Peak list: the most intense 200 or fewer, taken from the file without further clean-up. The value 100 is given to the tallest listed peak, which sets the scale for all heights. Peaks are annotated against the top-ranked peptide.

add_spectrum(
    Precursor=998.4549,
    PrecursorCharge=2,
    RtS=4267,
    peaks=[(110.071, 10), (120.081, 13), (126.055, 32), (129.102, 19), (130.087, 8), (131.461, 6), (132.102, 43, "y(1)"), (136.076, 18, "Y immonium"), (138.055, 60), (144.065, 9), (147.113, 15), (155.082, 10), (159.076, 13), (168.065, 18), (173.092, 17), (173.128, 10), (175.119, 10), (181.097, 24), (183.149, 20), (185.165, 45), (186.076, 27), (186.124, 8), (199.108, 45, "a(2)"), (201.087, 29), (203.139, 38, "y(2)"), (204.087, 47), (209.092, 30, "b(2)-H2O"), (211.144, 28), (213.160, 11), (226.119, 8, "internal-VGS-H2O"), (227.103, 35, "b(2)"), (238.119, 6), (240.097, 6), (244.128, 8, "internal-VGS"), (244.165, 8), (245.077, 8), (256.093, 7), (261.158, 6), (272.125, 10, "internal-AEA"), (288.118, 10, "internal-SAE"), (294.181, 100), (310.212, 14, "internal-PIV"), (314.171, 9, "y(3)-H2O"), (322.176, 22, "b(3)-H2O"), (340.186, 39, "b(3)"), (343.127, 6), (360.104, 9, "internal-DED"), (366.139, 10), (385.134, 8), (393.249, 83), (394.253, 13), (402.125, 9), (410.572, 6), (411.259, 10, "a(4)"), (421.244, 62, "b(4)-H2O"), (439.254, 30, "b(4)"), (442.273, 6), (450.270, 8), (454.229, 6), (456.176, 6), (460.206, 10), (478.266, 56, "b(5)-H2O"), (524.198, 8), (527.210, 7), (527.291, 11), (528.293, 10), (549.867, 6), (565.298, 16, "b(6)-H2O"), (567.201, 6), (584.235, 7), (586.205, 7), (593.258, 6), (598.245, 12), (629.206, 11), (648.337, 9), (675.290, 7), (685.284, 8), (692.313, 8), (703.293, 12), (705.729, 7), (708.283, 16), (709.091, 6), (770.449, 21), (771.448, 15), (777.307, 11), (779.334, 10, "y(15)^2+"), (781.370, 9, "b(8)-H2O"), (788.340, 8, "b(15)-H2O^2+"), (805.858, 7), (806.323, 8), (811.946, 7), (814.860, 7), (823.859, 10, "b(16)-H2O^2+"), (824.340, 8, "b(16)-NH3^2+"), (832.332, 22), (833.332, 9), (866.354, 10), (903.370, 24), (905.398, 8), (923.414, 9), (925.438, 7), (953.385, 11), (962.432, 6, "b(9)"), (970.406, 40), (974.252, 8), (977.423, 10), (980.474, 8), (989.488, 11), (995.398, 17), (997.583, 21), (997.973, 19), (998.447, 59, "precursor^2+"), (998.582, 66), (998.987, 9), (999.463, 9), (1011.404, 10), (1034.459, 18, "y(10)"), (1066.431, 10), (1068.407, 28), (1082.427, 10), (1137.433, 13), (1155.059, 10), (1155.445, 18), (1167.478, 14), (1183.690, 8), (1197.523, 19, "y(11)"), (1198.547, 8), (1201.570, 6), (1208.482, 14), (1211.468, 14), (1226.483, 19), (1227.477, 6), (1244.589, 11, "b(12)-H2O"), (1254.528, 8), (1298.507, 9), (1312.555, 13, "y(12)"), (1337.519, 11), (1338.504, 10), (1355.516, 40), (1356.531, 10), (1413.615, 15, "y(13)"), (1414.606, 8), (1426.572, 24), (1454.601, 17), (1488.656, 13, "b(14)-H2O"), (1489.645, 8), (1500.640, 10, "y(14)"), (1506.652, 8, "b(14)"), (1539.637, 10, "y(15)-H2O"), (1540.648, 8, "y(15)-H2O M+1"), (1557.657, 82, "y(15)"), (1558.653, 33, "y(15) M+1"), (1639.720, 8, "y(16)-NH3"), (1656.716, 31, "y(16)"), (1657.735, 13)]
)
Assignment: EPIVGSTDYGKDEDSAEAL
Confidence: 99%
Modified residues: none
Elemental formula: C84H130N20O36
From protein: Spectrin alpha chain, non-erythrocytic 1 (SPTAN1, A0A3Q1N827)
Position in protein: 910-928
Species: Bos taurus
Peptide ends: one end was not made by the enzyme

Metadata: The origin of the sample is Bos taurus. Conditions of this sample: material: rod outer segment membranes. The proteins underwent trypsin digestion. Mass spectrometer Orbitrap Exploris 480, fragmentation HCD.